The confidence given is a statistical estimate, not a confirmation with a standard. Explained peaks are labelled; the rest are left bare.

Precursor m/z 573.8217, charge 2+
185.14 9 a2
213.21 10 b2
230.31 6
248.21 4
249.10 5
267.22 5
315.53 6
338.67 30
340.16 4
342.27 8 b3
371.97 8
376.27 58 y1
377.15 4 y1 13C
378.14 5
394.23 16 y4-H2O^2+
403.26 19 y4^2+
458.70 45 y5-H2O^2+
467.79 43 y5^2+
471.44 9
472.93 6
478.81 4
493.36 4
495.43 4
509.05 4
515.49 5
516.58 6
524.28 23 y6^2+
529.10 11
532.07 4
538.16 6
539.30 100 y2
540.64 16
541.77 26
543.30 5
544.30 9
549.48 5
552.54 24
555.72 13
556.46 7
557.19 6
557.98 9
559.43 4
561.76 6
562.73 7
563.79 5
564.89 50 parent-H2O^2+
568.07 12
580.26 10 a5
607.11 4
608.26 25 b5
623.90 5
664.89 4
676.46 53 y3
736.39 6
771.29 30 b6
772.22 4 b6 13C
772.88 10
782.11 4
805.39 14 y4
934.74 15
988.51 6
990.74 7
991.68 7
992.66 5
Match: VLEEHYK[+229.1629] - 99%
Modifications: a TMT 6/10/11-plex tag on K7
Molecular formula: C50[13C]4H84N11[15N]O15
Theoretical neutral mass: 1145.6284 Da
Precursor mass error: +0.4 ppm
Explained intensity: 59%
Bonds covered: 6 of 6
Neutral mass: 1145.629 Da
Order not fixed by the main ion series: none

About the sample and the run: The sample was taken from Paratrimastix pyriformis. Experimental condition: material: cells; tmt channels: differential centrifugation subcellular fractions (LOPIT). The digestion used trypsin. Recorded with CID fragmentation (instrument: Orbitrap Fusion). Fragments were measured at unit resolution, so match them within 0.5 m/z.